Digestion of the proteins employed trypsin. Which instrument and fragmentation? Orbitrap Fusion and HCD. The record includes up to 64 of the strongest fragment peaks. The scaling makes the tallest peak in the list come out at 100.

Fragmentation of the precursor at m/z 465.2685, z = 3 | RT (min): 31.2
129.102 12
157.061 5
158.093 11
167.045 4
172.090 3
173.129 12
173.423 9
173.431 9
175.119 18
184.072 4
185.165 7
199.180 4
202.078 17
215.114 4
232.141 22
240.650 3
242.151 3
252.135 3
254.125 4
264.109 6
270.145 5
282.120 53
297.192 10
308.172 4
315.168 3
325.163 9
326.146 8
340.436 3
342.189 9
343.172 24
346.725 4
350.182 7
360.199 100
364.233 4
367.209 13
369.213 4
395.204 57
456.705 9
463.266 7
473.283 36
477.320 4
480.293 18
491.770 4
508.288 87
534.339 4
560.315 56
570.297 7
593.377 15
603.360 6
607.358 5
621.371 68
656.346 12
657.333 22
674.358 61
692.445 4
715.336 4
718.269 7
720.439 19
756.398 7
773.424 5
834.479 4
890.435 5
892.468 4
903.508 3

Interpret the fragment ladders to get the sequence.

The precursor ion at m/z 465.2685 carries charge 3+, so its neutral mass is 1392.784 Da.

y series, read from the C-terminus, beginning at water plus a proton (19.018):
y1 175.119: +156.101 = R
y2 232.141: +57.022 = G
y3 360.199: +128.058 = Q
y4 473.283: +113.084 = L/I
y5 560.315: +87.032 = S
y6 674.358: +114.043 = N
y7 773.424: +99.066 = V
Step from the final y ion to the whole peptide (MH+): 620.37 = an unread stretch

b ladder, starting at 1.007 for a proton, read from the N-terminus:
b 282.120: +281.113 = an unread stretch
b 395.204: +113.084 = L/I
b 508.288: +113.084 = L/I
b 621.371: +113.083 = L/I
b 720.439: +99.068 = V
b 834.479: +114.040 = N

These steps get as far as {281.113}LLLVNSLQGR, leaving the gaps open. L stands for leucine or isoleucine, which have the same mass.

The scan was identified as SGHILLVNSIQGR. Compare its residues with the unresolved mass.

SGH weighs 281.112, for the gap of 281.113.
Peptide mass: 1392.784 Da (calculated).

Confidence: near certain, 99%
What each peak is: y(3) 360.199, b(5) 508.288, b(6) 621.371, y(6) 674.358, b(4) 395.204, y(5) 560.315, b(3) 282.120, y(4) 473.283, y(3)-NH3 343.172, y(6)-NH3 657.333, y(2) 232.141, b(7) 720.439, y(1) 175.119, a(5) 480.293, a(6) 593.377, a(4) 367.209, y(6)-H2O 656.346, y(1)-NH3 158.093, y(3)-H2O 342.189, y(7)-NH3 756.398, b(6)-H2O 603.360, b(3)-H2O 264.109, y(7) 773.424, a(7) 692.445, int. HIL 364.233, int. HILL 477.320, b(8) 834.479, y(2)-NH3 215.114, int. GHI 308.172, a(3) 254.125, int. IQ 242.151, int. NSI 315.168, b(9)-H2O 903.508, y(3)-NH3^2+ 172.090